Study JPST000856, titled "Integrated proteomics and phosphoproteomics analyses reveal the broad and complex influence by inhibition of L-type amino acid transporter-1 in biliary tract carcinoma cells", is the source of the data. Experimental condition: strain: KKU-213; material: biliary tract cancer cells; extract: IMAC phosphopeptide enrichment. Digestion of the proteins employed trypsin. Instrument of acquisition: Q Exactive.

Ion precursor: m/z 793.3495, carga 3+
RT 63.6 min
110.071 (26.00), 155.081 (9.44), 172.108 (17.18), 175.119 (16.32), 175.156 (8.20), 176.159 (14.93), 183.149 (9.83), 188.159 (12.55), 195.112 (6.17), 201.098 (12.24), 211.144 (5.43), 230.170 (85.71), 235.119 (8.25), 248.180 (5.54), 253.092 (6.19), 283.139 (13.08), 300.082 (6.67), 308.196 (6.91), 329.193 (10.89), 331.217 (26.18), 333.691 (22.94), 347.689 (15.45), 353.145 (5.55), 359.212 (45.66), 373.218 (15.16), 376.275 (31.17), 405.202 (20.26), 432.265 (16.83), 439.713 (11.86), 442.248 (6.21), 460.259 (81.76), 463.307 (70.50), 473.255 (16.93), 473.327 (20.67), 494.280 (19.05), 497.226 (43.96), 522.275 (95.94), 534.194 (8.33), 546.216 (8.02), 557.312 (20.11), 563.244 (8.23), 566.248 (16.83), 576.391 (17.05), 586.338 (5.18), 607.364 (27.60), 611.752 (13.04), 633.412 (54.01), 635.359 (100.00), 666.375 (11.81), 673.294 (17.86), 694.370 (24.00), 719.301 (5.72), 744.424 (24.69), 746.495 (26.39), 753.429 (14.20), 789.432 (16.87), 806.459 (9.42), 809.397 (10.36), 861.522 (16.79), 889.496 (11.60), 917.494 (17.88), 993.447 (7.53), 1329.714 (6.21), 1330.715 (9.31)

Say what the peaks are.
376.28  y1 +K[TMT6plex]
463.31  y2 +S
576.39  y3 +I
633.41  y4 +G
746.50  y5 +L
861.52  y6 +D
331.22  b1 +[TMT6plex]-T
460.26  b2 +E
557.31  b3 +P
694.37  b4 +H
347.69  b4++
809.40  b5 +D
405.20  b5++
546.22  b7++ +S[Phospho]D
442.25  b2-H2O
439.71  b6-H3PO4++
993.45  b7-H3PO4
497.23  b7-H3PO4++
432.27  a2
666.38  a4
110.07  imm(H)
230.17  tag ion

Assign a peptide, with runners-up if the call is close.
[TMT6plex]-TEPHDS[Phospho]DC[Carbamidomethyl]S[Phospho]VDLGISK[TMT6plex]
Probability: 99%

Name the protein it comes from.
Erbin (ERBIN, Q96RT1), residues 836 to 851.

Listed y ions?
y1, y2, y3, y4, y5 and y6.